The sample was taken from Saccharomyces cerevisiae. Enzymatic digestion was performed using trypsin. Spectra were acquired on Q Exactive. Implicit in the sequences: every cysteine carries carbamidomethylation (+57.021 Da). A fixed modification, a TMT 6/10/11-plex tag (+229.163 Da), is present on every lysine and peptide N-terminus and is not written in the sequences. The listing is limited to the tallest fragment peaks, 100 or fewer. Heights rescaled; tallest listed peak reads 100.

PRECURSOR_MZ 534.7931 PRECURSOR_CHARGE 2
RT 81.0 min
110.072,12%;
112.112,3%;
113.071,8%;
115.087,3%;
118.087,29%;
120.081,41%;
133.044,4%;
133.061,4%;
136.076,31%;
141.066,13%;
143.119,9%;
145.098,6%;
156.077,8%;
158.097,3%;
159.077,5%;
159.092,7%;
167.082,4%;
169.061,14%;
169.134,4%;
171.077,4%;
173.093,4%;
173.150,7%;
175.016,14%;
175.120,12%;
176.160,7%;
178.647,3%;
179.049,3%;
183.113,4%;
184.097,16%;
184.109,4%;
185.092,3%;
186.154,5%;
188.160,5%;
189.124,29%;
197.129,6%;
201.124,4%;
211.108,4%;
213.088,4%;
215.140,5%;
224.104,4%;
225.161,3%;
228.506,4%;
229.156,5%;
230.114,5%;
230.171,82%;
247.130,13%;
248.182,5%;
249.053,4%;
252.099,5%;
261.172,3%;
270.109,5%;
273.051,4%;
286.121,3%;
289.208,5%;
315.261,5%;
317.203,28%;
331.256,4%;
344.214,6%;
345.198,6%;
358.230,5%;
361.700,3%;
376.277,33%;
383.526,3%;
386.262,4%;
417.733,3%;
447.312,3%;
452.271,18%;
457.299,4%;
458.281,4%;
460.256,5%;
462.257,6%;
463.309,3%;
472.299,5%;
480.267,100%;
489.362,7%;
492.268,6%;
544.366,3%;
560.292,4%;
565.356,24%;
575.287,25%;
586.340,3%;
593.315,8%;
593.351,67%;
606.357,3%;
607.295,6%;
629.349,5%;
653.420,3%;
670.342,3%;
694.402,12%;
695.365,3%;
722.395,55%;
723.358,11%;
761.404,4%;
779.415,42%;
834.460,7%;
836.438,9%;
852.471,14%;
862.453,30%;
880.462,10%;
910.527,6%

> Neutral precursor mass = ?
The calculation (m/z − 1.00728) × 2 returns 1067.572 Da.

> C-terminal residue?
V = valine.

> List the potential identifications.
SYIEGTAV
ID confidence: 99%

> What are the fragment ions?
* 118.09 = y1
* 136.08 = Imm-Y
* 141.07 = internal GT-H2O
* 145.10 = internal TA-CO
* 159.08 = internal GT
* 173.09 = internal TA
* 189.12 = y2
* 230.11 = internal GTA
* 230.17 = whole tag
* 289.21 = a1
* 317.20 = b1
* 452.27 = a2
* 462.26 = b2-H2O
* 480.27 = b2
* 565.36 = a3
* 593.35 = b3
* 694.40 = a4
* 722.40 = b4
* 761.40 = b5-H2O
* 779.42 = b5
* 852.47 = a6
* 862.45 = b6-H2O
* 880.46 = b6

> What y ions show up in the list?
y1 and y2.

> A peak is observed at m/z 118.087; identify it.
The peak at m/z 118.087 comes from y1, that is, the last residue (V), charge 1+.

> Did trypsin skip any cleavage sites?
The peptide contains none.

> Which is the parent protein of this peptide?
Elongation factor 1-beta (EFB1, P32471), residues 23 to 30.